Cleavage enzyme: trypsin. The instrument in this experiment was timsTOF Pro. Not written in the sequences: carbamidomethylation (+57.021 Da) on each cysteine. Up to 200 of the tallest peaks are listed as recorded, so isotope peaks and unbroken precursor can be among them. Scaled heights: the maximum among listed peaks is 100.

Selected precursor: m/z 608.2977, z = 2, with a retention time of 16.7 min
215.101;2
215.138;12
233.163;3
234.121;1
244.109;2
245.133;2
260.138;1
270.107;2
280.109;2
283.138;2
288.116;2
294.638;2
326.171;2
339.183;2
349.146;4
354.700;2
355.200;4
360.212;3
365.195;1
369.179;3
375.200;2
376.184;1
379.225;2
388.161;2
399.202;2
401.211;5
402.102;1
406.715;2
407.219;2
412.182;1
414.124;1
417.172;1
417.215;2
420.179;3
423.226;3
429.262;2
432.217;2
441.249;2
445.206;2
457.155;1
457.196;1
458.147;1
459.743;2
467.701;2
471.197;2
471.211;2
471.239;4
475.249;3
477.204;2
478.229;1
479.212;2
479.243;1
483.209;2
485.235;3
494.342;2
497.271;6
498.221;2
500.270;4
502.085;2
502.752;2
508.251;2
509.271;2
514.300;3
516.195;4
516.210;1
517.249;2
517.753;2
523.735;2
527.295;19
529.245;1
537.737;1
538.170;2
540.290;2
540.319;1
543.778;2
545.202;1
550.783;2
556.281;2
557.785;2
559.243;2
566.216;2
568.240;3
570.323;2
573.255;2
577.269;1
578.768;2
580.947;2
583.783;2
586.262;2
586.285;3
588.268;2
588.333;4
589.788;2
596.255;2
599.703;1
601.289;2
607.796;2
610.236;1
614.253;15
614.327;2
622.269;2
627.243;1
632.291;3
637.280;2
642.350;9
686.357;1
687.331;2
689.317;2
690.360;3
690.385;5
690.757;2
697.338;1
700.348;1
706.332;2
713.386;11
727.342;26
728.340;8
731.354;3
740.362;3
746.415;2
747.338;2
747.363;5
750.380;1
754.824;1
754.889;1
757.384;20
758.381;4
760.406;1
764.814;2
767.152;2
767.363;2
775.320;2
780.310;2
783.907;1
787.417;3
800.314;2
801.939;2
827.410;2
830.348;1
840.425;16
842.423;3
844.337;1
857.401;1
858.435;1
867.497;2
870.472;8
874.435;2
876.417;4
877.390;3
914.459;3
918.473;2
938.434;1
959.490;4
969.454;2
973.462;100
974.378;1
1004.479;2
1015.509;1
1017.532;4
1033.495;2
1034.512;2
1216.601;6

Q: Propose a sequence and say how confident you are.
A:
1. EIPEYSHLID | 0.99

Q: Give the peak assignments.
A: a2 (215.138), y3 (360.212), internal YSH (388.161), y8-18^2 (478.229), b8^2 (485.235), y4 (497.271), y9^2 (543.778), internal PEYSH (614.253), b5 (632.291), internal PEYSHL (727.342), internal PEYSHL+i (728.340), y6 (747.363), y7 (876.417), b8 (969.454), y8 (973.462)

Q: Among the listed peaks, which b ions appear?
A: b5 and b8.